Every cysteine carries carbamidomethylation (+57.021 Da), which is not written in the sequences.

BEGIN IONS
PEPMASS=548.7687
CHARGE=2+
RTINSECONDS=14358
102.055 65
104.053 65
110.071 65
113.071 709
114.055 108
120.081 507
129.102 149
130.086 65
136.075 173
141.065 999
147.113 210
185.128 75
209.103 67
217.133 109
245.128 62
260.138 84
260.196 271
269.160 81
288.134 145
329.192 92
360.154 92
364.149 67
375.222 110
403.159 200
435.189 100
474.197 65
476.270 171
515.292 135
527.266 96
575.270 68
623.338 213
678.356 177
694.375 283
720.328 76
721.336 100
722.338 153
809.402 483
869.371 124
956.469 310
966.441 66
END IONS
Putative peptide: [Carbamyl]-PFDAFTDLK (prob. 99%)
PTMs: carbamylation on the N-terminus | Calculated monoisotopic mass: 1095.5237 Da | Intensity explained: 72% | Protein match: Vitronectin (VTN, P04004) | Location: 160-168 | Neutral mass: 1095.523 Da
Marked peaks: b1 141.065 | a1 113.071 | immonium F 120.081 | y7 809.402 | y8 956.469 | y6 694.375 | y2 260.196 | y5 623.338 | y1 147.113 | b3 403.159 | y4 476.270 | y1-H2O 129.102 | b2 288.134 | y3 375.222 | internal DAFT 435.189 | a2 260.138 | internal FTD 364.149 | y1-NH3 130.086 | b4 474.197

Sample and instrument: The sample derives from Homo sapiens. Experimental condition: material: cell line; strain: 59M. Protease for the digest: trypsin. Fragmentation: HCD.